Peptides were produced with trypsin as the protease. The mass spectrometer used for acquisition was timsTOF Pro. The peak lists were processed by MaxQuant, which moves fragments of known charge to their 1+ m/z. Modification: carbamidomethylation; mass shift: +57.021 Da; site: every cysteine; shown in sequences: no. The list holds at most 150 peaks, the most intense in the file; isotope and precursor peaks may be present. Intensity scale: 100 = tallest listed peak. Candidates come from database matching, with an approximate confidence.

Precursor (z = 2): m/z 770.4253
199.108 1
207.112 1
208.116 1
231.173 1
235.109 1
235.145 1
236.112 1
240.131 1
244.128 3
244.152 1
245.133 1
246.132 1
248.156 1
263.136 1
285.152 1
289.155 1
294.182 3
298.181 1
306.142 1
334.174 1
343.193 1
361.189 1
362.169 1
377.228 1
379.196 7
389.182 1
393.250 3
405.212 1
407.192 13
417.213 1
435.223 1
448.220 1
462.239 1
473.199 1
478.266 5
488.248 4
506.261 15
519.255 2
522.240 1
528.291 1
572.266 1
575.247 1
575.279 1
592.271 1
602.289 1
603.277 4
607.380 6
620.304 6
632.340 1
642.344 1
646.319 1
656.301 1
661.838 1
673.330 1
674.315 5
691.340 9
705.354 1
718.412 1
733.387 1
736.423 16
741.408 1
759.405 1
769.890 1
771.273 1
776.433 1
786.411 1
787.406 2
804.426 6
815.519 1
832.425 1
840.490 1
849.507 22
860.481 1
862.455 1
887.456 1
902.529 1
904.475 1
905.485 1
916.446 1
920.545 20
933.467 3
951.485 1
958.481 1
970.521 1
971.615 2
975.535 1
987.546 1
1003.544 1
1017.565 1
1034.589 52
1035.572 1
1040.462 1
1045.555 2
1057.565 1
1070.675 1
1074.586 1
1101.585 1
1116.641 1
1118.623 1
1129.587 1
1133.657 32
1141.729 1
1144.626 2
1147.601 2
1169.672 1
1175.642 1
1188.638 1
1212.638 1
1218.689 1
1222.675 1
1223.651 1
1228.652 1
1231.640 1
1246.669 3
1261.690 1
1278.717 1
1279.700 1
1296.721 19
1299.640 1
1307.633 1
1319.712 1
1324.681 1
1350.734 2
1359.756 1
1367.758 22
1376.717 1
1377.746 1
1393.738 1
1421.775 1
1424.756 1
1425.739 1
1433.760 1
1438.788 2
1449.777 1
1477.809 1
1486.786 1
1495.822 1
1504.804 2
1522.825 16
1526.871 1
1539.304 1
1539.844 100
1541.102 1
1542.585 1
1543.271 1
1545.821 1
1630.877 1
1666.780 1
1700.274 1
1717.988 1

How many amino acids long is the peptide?
13 amino acid residues.

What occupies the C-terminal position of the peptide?
K = lysine.

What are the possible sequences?
TAAYVNAIEK[hydroxyisobutyryl]VFK (fairly confident)

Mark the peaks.
294.182 (y(2)) | 393.250 (y(3)) | 607.380 (y(4)) | 736.423 (y(5)) | 849.507 (y(6)) | 920.545 (y(7)) | 1034.589 (y(8)) | 1133.657 (y(9)) | 1296.721 (y(10)) | 1367.758 (y(11)) | 1438.788 (y(12)) | 244.128 (b(3)) | 407.192 (b(4)) | 506.261 (b(5)) | 620.304 (b(6)) | 691.340 (b(7)) | 804.426 (b(8)) | 933.467 (b(9)) | 1147.601 (b(10)) | 1246.669 (b(11)) | 1393.738 (b(12)) | 718.412 (y(5)-H2O) | 902.529 (y(7)-H2O) | 1017.565 (y(8)-NH3) | 1278.717 (y(10)-H2O) | 1279.700 (y(10)-NH3) | 1350.734 (y(11)-NH3) | 1421.775 (y(12)-NH3) | 389.182 (b(4)-H2O) | 488.248 (b(5)-H2O) | 602.289 (b(6)-H2O) | 603.277 (b(6)-NH3) | 673.330 (b(7)-H2O) | 674.315 (b(7)-NH3) | 786.411 (b(8)-H2O) | 787.406 (b(8)-NH3) | 916.446 (b(9)-NH3) | 1129.587 (b(10)-H2O) | 1228.652 (b(11)-H2O) | 1376.717 (b(12)-NH3) | 379.196 (a(4)) | 478.266 (a(5)) | 776.433 (a(8)) | 1539.844 (parent) | 207.112 (AY-CO internal) | 235.109 (AY internal) | 306.142 (AAY internal) | 334.174 (AYV internal) | 405.212 (AAYV internal) | 448.220 (AYVN internal) | 208.116 (AY-CO internal M+1) | 245.133 (b(3) M+1)

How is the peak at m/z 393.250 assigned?
Peak at m/z 393.250, assigned y(3): the last 3 residues (VFK), charge 1+.